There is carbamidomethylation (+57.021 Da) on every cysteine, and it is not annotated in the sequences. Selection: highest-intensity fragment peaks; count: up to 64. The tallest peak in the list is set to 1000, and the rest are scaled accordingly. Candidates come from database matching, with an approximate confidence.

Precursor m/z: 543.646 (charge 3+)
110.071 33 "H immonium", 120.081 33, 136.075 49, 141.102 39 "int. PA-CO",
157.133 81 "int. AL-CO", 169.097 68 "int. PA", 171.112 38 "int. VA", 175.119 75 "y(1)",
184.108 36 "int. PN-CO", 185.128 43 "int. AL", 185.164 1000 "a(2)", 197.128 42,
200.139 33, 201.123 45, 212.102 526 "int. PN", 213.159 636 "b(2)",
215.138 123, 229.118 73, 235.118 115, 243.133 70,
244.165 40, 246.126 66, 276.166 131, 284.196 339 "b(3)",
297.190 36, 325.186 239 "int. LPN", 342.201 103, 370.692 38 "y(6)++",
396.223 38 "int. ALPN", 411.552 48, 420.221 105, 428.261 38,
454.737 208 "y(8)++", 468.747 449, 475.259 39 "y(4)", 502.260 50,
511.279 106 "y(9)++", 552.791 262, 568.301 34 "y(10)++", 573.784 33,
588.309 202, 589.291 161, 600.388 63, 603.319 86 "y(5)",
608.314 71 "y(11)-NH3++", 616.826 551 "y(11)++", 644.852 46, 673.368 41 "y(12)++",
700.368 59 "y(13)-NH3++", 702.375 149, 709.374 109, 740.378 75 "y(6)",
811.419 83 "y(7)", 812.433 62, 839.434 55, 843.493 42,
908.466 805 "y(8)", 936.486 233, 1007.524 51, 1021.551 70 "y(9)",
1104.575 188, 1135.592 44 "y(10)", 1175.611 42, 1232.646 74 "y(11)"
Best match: LVALPNLPAHQQTAR
Conf.: almost certain
Mods: none | Elemental formula: C72H121N23O20 | Calculated monoisotopic mass: 1627.9158 Da | Bond coverage: 11 of 14 | Stretches of unproven order: L1-V2, Q12-A14
Probably co-isolated: IVEIAPAPHISPETR, charge 3, m/z 543.97; its peaks: 276.166 -> y(2), 342.201 -> b(3), 502.260 -> y(4), 589.291 -> y(5), 702.375 -> y(6), 839.434 -> y(7), 936.486 -> y(8), 1007.524 -> y(9), 1104.575 -> y(10), 1175.611 -> y(11)

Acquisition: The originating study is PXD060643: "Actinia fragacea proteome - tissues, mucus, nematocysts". The sample material stems from Actinia fragacea. Experimental condition: material: nematocysts; extract: SDT buffer protein extract, trypsin digest. The peptides result from digestion with trypsin. These spectra were measured on Q Exactive HF.